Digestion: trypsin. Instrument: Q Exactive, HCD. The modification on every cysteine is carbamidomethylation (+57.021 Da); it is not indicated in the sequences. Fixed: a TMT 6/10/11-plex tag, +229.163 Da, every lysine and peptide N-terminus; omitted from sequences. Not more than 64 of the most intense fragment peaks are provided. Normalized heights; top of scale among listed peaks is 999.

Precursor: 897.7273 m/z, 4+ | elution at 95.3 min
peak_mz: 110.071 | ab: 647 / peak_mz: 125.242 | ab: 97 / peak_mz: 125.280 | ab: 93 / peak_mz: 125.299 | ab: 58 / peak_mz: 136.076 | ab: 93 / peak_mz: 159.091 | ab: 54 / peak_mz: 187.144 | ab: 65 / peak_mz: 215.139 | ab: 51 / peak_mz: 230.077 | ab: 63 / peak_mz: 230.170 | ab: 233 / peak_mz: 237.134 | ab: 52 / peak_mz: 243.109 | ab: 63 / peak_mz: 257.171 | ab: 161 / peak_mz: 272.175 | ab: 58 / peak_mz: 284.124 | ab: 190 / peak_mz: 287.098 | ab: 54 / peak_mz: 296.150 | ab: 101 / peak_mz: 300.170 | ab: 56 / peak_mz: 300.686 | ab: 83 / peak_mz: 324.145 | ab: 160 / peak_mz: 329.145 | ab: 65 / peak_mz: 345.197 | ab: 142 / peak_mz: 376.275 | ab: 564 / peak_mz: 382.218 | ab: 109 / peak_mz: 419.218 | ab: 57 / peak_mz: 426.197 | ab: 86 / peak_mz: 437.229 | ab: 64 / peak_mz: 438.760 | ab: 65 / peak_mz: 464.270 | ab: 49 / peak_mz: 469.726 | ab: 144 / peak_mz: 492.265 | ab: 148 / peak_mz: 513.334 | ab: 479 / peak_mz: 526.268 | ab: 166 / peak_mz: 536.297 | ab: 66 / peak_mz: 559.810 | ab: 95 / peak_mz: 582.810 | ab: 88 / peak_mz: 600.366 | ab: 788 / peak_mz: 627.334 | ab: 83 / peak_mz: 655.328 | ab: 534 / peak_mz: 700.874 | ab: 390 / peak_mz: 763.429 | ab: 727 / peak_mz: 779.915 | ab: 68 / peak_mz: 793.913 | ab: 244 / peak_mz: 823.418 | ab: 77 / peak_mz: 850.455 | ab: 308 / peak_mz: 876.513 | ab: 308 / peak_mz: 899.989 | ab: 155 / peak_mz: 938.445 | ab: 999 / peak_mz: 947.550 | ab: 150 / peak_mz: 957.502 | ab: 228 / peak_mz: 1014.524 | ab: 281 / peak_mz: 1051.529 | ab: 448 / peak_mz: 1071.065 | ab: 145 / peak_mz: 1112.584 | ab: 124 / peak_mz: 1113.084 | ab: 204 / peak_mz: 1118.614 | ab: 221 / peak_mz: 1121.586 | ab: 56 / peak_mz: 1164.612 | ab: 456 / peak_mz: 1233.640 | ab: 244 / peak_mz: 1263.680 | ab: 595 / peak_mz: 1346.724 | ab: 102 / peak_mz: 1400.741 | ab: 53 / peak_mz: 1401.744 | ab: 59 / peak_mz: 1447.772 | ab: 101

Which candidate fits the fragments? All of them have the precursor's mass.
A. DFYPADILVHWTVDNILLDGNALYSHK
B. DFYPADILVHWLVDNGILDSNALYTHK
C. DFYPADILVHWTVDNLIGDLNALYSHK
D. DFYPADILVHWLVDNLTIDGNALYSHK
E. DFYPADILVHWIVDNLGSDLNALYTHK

D - DFYPADILVHWLVDNLTIDGNALYSHK. b and y ions that find a matching peak: 26 for A, 18 for B, 23 for C, 32 for D and 20 for E.

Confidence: high, 99%
Marked peaks: 110.07 (immonium H), 136.08 (immonium Y), 159.09 (immonium W), 187.14 (internal-LT-CO), 215.14 (internal-LT), 230.08 (internal-DN), 230.17 (whole tag), 237.13 (internal-VH), 243.11 (internal-GNA), 257.17 (y2++), 272.18 (internal-WL-CO), 284.12 (internal-PAD), 287.10 (internal-DGN), 296.15 (internal-HW-CO), 300.17 (internal-WL), 300.69 (y3++), 324.15 (internal-HW), 329.15 (internal-VDN), 345.20 (b1+), 376.28 (y1+), 382.22 (y4++), 437.23 (internal-HWL), 438.76 (y5++), 464.27 (a2+), 492.27 (b2+), 513.33 (y2+), 536.30 (internal-LVHW), 559.81 (y8++), 600.37 (y3+), 627.33 (a3+), 655.33 (b3+), 700.87 (b10++), 763.43 (y4+), 793.91 (b11++), 823.42 (b5+), 850.46 (b12++), 876.51 (y5+), 899.99 (b13++), 938.45 (b6+), 947.55 (y6+), 957.50 (b14++), 1014.52 (b15++), 1051.53 (b7+), 1071.07 (b16++), 1112.58 (b17-H2O++), 1113.08 (b17-NH3++), 1118.61 (y8+), 1121.59 (b17++), 1164.61 (b8+), 1233.64 (y9+), 1263.68 (b9+), 1346.72 (y10+), 1400.74 (b10+), 1401.74 (b10+ isotope), 1447.77 (y11+)